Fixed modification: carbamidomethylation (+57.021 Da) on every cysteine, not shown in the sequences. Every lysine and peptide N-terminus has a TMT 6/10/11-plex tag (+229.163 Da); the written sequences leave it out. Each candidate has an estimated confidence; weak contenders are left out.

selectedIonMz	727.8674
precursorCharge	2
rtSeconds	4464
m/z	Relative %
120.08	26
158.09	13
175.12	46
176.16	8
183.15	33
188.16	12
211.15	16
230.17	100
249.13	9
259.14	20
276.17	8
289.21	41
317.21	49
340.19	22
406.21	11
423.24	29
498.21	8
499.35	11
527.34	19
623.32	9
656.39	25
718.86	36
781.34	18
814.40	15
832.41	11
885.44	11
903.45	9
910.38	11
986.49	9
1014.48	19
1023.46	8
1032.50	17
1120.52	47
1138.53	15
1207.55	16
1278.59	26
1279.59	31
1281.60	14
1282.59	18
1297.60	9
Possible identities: no reliable match
Measured neutral mass: 1453.720 Da

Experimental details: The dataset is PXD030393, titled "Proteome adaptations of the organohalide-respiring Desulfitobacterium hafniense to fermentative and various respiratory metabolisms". Taxonomy: Desulfitobacterium hafniense DCB-2. Sample conditions: strain: DCB-2; material: cells; extract: OFF-Gel peptide fraction; fraction: 02. The proteins had been digested by trypsin. The spectra come from Orbitrap Fusion Lumos, and fragmentation was by HCD.